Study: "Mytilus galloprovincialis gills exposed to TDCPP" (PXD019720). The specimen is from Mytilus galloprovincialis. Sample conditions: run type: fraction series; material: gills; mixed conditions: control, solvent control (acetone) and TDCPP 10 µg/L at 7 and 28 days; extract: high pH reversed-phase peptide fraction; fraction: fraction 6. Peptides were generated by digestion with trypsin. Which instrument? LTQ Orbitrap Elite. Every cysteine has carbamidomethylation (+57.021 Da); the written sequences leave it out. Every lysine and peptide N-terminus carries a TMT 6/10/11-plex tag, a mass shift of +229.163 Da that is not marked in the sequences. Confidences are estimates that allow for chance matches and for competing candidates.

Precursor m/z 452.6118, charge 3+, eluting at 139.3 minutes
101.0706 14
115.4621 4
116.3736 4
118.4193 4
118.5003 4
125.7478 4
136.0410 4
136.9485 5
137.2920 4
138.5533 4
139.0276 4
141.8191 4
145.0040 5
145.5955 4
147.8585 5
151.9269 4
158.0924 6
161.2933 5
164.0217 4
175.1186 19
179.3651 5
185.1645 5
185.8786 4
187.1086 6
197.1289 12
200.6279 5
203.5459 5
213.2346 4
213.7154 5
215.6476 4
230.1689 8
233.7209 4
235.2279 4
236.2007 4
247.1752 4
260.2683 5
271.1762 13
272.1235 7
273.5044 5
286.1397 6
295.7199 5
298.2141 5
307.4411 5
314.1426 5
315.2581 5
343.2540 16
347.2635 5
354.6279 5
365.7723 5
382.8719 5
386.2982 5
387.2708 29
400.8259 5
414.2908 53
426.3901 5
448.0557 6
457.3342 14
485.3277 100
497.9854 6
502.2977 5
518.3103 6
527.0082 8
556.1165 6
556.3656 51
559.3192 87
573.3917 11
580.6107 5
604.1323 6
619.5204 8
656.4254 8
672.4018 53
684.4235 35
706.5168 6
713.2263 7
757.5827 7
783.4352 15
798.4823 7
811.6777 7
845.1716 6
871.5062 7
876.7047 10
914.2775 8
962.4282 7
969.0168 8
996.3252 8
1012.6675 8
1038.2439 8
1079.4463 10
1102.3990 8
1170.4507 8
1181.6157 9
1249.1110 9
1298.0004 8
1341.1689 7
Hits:
#1 IAAAQLGDVLR, confident, 99%
Modified residues: only the fixed ones
Calculated monoisotopic mass: 1354.8135 Da
Error: +0.0 ppm
Share of listed intensity explained: 57%
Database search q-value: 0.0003
Protein's organism: Mytilus galloprovincialis
Observed mass: 1354.814 Da
Residues whose order the peaks leave open: V9-L10
What each peak is: 101.07 (imm(Q)), 158.09 (y1-NH3), 175.12 (y1), 230.17 (intact tag), 271.18 (y2-NH3), 272.12 (internal GDV), 286.14 (internal LGD), 315.26 (a1), 343.25 (b1), 386.30 (a2), 387.27 (y3), 414.29 (b2), 457.33 (a3), 485.33 (b3), 502.30 (y4), 556.37 (b4), 559.32 (y5), 656.43 (a5), 672.40 (y6), 684.42 (b5), 783.44 (y7-NH3), 871.51 (y8)